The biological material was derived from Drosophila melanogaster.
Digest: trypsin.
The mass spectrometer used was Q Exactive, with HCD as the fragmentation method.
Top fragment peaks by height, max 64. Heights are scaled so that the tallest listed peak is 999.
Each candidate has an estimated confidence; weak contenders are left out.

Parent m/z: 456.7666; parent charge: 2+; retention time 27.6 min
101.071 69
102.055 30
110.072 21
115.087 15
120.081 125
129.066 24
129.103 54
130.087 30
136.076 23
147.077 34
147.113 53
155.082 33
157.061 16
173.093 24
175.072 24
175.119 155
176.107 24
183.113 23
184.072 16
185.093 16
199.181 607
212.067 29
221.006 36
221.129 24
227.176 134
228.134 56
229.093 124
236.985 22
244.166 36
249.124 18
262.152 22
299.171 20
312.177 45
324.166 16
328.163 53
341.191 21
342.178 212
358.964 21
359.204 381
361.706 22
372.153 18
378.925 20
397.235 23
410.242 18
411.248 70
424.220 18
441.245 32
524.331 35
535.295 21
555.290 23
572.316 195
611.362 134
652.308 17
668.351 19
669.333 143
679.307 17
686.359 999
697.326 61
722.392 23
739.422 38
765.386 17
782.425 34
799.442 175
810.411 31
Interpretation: IINNVPSR 0.99
Elemental formula: C39H69N13O12; Calculated monoisotopic mass: 911.5189 Da; Precursor error: -0.2 ppm; Intensity explained: 69%; Backbone bonds with an ion: 6 of 7; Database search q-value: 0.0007; From protein: Programmed cell death protein 4 (Pdcd4, Q9VY91); Protein's organism: Drosophila melanogaster; Residues the ladder does not order: N4-V5
Peak annotations: 175.119: y1, 262.152: y2, 359.204: y3, 572.316: y5, 686.359: y6, 799.442: y7, 227.176: b2, 341.191: y3-H2O, 342.178: y3-NH3, 441.245: y4-NH3, 221.129: y4-NH3^2+, 555.290: y5-NH3, 668.351: y6-H2O, 669.333: y6-NH3, 199.181: a2, 185.093: internal-PS, 228.134: internal-IN, 229.093: internal-NN, 328.163: internal-NNV